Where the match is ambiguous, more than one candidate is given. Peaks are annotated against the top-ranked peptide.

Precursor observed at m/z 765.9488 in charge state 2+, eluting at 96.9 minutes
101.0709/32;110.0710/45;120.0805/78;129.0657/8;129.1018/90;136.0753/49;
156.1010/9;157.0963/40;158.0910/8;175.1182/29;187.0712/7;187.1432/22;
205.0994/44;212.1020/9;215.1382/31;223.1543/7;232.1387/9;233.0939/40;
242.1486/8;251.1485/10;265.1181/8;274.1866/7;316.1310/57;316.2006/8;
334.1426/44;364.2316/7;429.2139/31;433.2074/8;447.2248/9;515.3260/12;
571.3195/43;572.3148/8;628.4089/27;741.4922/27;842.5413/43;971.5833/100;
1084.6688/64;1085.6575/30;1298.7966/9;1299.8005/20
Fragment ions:
m/z 175.1182: y(1)
m/z 274.1866: y(2)
m/z 515.3260: y(4)
m/z 628.4089: y(5)
m/z 741.4922: y(6)
m/z 842.5413: y(7)
m/z 971.5833: y(8)
m/z 1084.6688: y(9)
m/z 1298.7966: y(11)
m/z 233.0939: b(2)
m/z 334.1426: b(3)
m/z 447.2248: b(4)
m/z 158.0910: y(1)-NH3
m/z 316.1310: b(3)-H2O
m/z 429.2139: b(4)-H2O
m/z 205.0994: a(2)
m/z 187.1432: int. TL-CO
m/z 215.1382: int. TL
m/z 242.1486: int. LQ
m/z 101.0709: imm Q
Candidate: TMTLIETLLQLVR
Match probability: 0.99
Not ruled out: nothing close
Modified residues: none; Calculated monoisotopic mass: 1529.8851 Da; Precursor mass error: -1.3 ppm; Matched intensity: 57%; Bond coverage: 10 of 12; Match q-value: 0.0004; Measured neutral mass: 1529.883 Da; Stretches of unproven order: T1-M2, Q10-L11

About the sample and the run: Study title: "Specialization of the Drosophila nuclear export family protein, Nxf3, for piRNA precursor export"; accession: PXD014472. The sample was sourced from Drosophila melanogaster. Conditions of this sample: strain: w1118; material: ovary; genotype: wild type (control); time: 3-5 days old; treatment: Nxf3 immunoprecipitation; extract: anti-Nxf3 immunoprecipitate, on-bead trypsin digest. Digestion of the proteins employed trypsin. Data were collected with HCD fragmentation on Q Exactive HF.